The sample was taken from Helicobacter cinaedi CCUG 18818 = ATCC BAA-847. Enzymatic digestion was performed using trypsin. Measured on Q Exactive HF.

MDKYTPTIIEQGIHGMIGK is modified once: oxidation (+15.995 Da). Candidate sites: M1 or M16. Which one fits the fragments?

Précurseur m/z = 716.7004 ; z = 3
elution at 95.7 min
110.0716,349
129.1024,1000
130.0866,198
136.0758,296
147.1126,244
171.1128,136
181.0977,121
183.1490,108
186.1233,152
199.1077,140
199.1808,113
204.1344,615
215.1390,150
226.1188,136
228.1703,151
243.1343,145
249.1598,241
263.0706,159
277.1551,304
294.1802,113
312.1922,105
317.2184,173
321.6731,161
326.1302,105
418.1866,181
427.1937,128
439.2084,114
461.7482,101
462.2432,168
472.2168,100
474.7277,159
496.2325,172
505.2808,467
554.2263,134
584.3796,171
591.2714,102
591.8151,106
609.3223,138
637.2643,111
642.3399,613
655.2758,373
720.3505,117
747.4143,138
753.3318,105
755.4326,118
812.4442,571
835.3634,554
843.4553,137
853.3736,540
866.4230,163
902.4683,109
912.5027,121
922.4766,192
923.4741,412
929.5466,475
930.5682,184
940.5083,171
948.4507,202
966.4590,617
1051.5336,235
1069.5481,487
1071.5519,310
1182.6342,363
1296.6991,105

The modified site is M1, giving M(ox)DKYTPTIIEQGIHGMIGK. Agreement with y6 at 642.3399, y8 at 812.4442 and b8 at 966.4590 is found for M1 but not for M16.

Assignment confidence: 99%
Labelled peaks:
y1-H2O 129.1024
b8 966.4590
y2 204.1344
y6 642.3399
y8 812.4442
b7-H2O 835.3634
b7 853.3736
y10 1069.5481
y5 505.2808
y9-NH3 923.4741
b5 655.2758
y11 1182.6342
immonium H 110.0716
immonium Y 136.0758
y1 147.1126
y10-H2O 1051.5336
b8-H2O 948.4507
y1-NH3 130.0866
b7-H2O 2+ 418.1866
y3 317.2184
y9 940.5083
y9-NH3 2+ 462.2432
y6 2+ 321.6731
b8-H2O 2+ 474.7277
b2 263.0706
y2-H2O 186.1233
int(TI) 215.1390
int(IE) 243.1343
int(TP) 199.1077
y14 2+ 747.4143
int(GI) 171.1128
b4 554.2263
b7 2+ 427.1937
int(TP-H2O) 181.0977
y7 755.4326
int(PTI-H2O) 294.1802
b5-H2O 637.2643
b8-CH4SO 902.4683
y11 2+ 591.8151
int(PTI) 312.1922
int(HGM) 326.1302